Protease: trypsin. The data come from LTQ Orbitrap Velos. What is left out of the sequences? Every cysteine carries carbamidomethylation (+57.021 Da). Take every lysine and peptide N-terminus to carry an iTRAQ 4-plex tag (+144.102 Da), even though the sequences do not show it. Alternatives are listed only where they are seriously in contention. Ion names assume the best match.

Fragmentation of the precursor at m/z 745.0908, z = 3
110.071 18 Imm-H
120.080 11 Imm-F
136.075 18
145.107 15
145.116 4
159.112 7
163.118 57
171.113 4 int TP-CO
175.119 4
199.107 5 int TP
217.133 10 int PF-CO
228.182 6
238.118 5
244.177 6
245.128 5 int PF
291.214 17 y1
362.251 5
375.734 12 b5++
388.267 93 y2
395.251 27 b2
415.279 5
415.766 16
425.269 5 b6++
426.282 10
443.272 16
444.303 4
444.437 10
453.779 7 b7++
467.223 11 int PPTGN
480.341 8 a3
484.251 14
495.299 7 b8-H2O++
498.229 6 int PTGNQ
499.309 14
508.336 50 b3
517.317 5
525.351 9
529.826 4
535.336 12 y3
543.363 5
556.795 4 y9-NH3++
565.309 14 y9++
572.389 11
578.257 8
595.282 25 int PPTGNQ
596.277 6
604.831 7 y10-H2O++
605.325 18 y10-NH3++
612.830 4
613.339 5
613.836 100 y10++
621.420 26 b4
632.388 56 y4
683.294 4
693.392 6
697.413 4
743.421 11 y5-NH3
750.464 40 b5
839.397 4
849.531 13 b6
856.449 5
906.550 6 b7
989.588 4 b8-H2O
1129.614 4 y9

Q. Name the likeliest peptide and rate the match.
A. {"LHIIEVGTPPTGNQPFPK": "99%"}